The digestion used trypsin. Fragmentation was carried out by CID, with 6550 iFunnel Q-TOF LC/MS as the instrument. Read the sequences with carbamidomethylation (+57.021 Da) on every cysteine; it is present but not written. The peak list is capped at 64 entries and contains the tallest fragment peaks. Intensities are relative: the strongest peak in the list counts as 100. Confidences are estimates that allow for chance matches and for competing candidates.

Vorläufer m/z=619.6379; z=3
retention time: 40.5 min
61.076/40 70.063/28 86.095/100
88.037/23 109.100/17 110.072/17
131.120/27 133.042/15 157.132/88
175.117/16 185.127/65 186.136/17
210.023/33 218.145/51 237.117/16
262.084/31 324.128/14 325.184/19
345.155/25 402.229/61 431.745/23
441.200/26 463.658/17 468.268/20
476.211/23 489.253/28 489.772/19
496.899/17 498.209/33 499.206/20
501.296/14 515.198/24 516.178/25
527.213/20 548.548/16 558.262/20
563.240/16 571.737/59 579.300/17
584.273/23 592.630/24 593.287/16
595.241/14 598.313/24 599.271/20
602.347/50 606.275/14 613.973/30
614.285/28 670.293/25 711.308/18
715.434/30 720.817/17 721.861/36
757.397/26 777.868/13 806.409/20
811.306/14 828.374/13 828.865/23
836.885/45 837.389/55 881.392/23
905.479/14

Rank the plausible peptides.
ALCADHNVNM(+15.99)LTVPSAK (99%)

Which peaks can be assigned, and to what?
m/z 86.10: imm(L/I)
m/z 157.13: a2
m/z 185.13: b2
m/z 402.23: y4
m/z 571.74: b10++
m/z 837.39: y15++ isotope
m/z 218.15: y2
m/z 602.35: y6
m/z 836.89: y15++
m/z 498.21: b9++
m/z 262.08: NM(+15.99) internal
m/z 613.97: precursor-NH3+++
m/z 715.43: y7
m/z 70.06: imm(P)
m/z 441.20: b8++
m/z 345.16: b3
m/z 670.29: b12-NH3++
m/z 476.21: NM(+15.99)LT internal
m/z 431.75: y8++
m/z 881.39: b8
m/z 558.26: y15+++
m/z 110.07: imm(H)
m/z 133.04: imm(C(cam))
m/z 501.30: y5
m/z 324.13: ADH internal
m/z 828.37: y15-NH3++